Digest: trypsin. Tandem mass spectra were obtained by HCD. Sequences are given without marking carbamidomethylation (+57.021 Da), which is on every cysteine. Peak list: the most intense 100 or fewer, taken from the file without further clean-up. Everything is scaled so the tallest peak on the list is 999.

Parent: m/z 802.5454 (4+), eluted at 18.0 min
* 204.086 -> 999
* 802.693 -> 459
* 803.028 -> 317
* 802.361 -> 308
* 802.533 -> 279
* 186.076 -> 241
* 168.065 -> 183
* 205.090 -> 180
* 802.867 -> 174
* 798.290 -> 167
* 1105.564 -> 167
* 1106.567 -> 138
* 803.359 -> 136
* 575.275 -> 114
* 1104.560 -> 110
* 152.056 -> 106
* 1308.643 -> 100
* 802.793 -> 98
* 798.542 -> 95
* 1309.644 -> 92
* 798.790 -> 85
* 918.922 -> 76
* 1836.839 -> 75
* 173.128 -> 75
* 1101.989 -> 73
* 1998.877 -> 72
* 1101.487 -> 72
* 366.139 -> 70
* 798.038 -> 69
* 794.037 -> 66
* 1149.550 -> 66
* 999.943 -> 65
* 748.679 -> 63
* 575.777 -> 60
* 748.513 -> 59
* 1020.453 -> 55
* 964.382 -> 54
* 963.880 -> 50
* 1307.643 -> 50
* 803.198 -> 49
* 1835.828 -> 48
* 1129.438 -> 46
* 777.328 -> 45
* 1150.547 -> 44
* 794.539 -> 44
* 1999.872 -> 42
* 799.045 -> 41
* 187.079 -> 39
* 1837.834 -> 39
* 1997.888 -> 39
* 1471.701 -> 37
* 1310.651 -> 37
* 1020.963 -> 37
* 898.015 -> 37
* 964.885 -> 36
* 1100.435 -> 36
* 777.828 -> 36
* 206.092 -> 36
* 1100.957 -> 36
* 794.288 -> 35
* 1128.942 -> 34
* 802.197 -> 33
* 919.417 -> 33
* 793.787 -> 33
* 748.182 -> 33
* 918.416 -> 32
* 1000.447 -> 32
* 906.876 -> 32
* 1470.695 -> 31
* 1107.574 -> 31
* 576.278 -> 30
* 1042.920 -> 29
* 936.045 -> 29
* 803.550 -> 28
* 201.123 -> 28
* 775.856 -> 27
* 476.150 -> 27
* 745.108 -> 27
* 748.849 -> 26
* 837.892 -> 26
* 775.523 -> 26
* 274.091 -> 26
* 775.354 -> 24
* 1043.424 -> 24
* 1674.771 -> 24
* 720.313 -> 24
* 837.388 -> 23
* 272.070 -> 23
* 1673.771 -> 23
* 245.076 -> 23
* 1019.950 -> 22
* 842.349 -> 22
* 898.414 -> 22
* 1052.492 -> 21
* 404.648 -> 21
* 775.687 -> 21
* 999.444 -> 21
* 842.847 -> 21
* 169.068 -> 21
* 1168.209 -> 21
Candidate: QCDGTDNCGDGTDEEDCEPPTAQNPHCK - tentative, 50%; alternatively QCDGTDNCGDGTDEEDCEPPTAHTTHCK - tentative, 40%
Measured neutral mass: 3206.152 Da
Peak assignments, assuming the first: 798.290 precursor-NH3++++, 575.275 y10++, 798.542 precursor-NH3++++ 13C, 798.790 precursor-NH3++++ 13C2, 798.038 precursor-H2O++++, 1149.550 y10, 575.777 y10++ 13C, 964.382 y16++ 13C, 963.880 y16++, 1129.438 y20++ 13C, 777.328 y13++, 1150.547 y10 13C, 799.045 precursor-NH3++++ 13C3, 964.885 y16++ 13C2, 1100.435 y19++, 777.828 y13++ 13C, 1128.942 y20++, 576.278 y10++ 13C2, 1042.920 y18++, 1043.424 y18++ 13C, 272.070 b2-NH3, 1052.492 y9